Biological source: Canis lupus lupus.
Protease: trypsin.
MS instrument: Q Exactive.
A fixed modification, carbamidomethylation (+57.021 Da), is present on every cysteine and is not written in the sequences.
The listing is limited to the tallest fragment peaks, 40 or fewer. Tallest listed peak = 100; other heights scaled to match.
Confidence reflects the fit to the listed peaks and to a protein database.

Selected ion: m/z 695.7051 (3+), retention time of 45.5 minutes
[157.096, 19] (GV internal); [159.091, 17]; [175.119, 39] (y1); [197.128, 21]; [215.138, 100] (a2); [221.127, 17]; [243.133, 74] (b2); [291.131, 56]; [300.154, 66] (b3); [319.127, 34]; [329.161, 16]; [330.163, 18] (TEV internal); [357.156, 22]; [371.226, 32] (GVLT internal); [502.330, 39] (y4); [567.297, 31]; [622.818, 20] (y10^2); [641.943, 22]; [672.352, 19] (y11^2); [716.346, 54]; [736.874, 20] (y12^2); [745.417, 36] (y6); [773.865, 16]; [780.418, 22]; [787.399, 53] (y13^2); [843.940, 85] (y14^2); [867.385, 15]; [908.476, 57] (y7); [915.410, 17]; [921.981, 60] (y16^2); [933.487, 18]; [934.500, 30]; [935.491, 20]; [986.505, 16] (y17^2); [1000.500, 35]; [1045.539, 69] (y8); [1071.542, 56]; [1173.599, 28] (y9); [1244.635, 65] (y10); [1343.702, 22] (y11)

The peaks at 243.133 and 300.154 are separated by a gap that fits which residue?
The gap comes to 57.021. The residue that fits is glycine (G), residue mass 57.021.

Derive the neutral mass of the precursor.
2084.093 Da. Working: subtract the proton mass 1.00728 from the m/z, then multiply by 3.

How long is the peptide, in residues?
Residues: 18.

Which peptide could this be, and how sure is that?
LEGVLTEVAQHYQDTLIR (99%)

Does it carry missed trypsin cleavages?
No, none.

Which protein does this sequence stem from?
Ras GTPase-activating-like protein IQGAP1 (IQGAP1, A0A8C0RAA7), residues 568 to 585.

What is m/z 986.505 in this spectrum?
The peak at m/z 986.505 is assigned to y17^2, which represents the last 17 residues (EGVLTEVAQHYQDTLIR), charge 2+.